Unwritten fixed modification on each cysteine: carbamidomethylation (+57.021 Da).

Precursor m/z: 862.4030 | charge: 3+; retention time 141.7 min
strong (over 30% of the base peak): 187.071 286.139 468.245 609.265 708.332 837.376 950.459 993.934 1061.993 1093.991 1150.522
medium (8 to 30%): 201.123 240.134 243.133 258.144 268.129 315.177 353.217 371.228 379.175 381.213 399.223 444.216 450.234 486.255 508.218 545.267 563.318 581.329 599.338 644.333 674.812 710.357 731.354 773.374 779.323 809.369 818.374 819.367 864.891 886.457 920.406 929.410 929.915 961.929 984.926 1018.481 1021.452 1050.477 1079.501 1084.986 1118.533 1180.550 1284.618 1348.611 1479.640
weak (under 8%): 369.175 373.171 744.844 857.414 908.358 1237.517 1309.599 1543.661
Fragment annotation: 379.175: y3 +GM[Oxidation]R; 508.218: y4 +E; 609.265: y5 +T; 708.332: y6 +V; 837.376: y7 +E; 950.459: y8 +L; 1079.501: y9 +E; 1180.550: y10 +T; 1309.599: y11 +E; 1543.661: y13 +SM[Oxidation]; 864.891: y15²⁺ +GK; 929.410: y16²⁺ +E; 993.934: y17²⁺ +E; 1050.477: y18²⁺ +L; 1093.991: y19²⁺ +S; 187.071: b2 +EG; 286.139: b3 +V; 399.223: b4 +I; 486.255: b5 +S; 599.338: b6 +L; 818.374: b15²⁺; 315.177: y3-CH4SO; 444.216: y4-CH4SO; 545.267: y5-CH4SO; 644.333: y6-CH4SO; 773.374: y7-CH4SO; 819.367: y7-H2O; 886.457: y8-CH4SO; 920.406: y16-H2O²⁺; 961.929: y17-CH4SO²⁺; 984.926: y17-H2O²⁺; 1018.481: y18-CH4SO²⁺; 1061.993: y19-CH4SO²⁺; 1084.986: y19-H2O²⁺; 268.129: b3-H2O; 381.213: b4-H2O; 468.245: b5-H2O; 581.329: b6-H2O; 744.844: b14-H2O²⁺; 809.369: b15-H2O²⁺; 258.144: a3; 371.228: a4; 201.123: int. IS; 243.133: int. LE; 929.915: y16²⁺ iso1
Match: EGVISLEEGKSM[Oxidation]ETELEVTEGM[Oxidation]R
Chance of being right: 99%
Mods: oxidation on M12 and oxidation on M22
Chemical formula: C105H177N27O44S2
Calculated monoisotopic mass: 2584.1884 Da
Precursor error: -0.5 ppm
Matched intensity: 81%
Bond coverage: 17 of 22

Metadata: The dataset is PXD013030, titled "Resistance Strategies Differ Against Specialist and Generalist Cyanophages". Conditions of this sample: organism: Synechococcus; treatment: cyanophage infection. The protease used was trypsin. Data were collected with HCD fragmentation on Q Exactive.